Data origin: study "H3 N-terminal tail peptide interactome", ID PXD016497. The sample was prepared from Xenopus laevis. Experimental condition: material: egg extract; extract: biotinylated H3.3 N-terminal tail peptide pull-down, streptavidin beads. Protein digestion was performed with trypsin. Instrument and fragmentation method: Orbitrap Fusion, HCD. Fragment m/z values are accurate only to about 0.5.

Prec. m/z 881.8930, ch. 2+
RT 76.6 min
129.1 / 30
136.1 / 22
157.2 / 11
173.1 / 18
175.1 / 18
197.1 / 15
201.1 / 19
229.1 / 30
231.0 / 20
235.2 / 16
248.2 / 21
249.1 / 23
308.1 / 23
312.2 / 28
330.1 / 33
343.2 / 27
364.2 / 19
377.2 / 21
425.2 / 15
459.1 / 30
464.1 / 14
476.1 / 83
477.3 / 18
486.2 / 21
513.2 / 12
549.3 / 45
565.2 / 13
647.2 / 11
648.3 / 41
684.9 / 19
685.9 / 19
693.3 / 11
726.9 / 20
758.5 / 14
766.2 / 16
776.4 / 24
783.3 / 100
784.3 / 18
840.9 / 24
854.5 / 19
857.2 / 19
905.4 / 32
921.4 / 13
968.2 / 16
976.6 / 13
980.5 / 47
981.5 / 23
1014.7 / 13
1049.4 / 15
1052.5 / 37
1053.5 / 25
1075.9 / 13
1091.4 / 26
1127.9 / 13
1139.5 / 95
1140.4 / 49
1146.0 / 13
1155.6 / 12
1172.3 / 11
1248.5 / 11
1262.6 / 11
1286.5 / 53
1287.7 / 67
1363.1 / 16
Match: IDTM(ox)FSFEQVGDAMR - 0.99
Explained intensity: 37%
Observed mass: 1761.771 Da
Fragment annotation: 157.2 is y1-H2O; 175.1 is y1; 201.1 is a2; 229.1 is b2; 312.2 is b3-H2O; 330.1 is b3; 377.2 is y3; 459.1 is b4-H2O; 549.3 is y5; 648.3 is y6; 693.3 is b6-H2O; 776.4 is y7; 905.4 is y8; 1052.5 is y9; 1053.5 is y9 M+1; 1139.5 is y10; 1140.4 is y10 M+1; 1286.5 is y11